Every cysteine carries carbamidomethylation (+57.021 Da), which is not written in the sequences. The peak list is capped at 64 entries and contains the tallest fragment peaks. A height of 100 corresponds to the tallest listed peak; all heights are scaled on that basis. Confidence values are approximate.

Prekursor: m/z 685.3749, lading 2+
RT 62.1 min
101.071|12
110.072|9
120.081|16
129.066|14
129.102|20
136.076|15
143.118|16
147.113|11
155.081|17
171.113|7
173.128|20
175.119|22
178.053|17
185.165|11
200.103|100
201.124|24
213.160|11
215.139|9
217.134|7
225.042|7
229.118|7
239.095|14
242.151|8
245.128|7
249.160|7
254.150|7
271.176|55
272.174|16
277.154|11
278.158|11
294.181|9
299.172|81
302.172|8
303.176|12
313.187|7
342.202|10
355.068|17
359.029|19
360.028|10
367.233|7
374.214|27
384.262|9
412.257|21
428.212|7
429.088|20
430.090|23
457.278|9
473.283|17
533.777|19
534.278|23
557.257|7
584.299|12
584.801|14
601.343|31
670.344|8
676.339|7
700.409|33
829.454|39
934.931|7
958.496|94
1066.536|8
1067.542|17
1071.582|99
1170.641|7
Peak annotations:
m/z 175.12: y1
m/z 303.18: y2
m/z 374.21: y3
m/z 473.28: y4
m/z 601.34: y5
m/z 700.41: y6
m/z 829.45: y7
m/z 958.50: y8
m/z 1071.58: y9
m/z 1170.64: y10
m/z 129.07: b2
m/z 200.10: b3
m/z 299.17: b4
m/z 412.26: b5
m/z 670.34: b7
m/z 101.07: a2
m/z 271.18: a4
m/z 384.26: a5
m/z 143.12: internal AV-CO
m/z 171.11: internal AV
m/z 185.17: internal VI-CO
m/z 201.12: internal EV-CO
m/z 213.16: internal VI
m/z 229.12: internal EV
m/z 242.15: internal AAV
m/z 342.20: internal VIE
Shortlist:
- GAAVIEEVQVAQR, probability 0.99
Mods: none
Elemental formula: C58H100N18O20
Calculated monoisotopic mass: 1368.7361 Da
Intensity explained: 62%
Bonds covered: 11 of 12
Observed mass: 1368.735 Da
Order taken from the database: G1-A2

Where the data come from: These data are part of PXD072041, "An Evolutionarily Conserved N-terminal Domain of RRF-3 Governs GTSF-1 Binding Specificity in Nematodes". The study's record names Caenorhabditis briggsae and Pristionchus pacificus. Sample conditions: material: whole animals (gravid adults); genotype: wild type; treatment: IgG control (rabbit IgG); time: adult; extract: immunoprecipitation. Cleaved with trypsin. These are HCD spectra acquired on Q Exactive Plus.